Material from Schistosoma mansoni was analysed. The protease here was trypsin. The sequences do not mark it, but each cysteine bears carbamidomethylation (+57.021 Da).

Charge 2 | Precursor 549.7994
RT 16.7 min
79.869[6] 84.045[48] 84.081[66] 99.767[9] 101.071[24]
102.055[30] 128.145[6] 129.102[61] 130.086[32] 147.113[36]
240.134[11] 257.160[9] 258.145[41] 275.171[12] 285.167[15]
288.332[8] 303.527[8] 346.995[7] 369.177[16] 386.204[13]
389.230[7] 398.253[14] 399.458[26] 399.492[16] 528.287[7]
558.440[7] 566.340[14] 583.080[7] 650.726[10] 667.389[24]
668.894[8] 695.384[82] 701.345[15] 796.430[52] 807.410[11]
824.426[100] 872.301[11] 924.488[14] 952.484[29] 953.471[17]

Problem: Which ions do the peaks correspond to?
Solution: 147.113 = y1; 275.171 = y2; 701.345 = y6; 285.167 = b2; 398.253 = b3; 566.340 = b5; 695.384 = b6; 824.426 = b7; 952.484 = b8; 129.102 = y1-H2O; 130.086 = y1-NH3; 257.160 = y2-H2O; 258.145 = y2-NH3; 386.204 = y3-H2O; 796.430 = y7-H2O; 101.071 = a1; 667.389 = a6; 924.488 = a8; 84.045 = Imm-E-H2O; 84.081 = Imm-K-NH3; 102.055 = Imm-E

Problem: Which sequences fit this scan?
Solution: {"QRIPAEEQK": "99%"}

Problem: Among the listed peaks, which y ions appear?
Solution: y1, y2 and y6.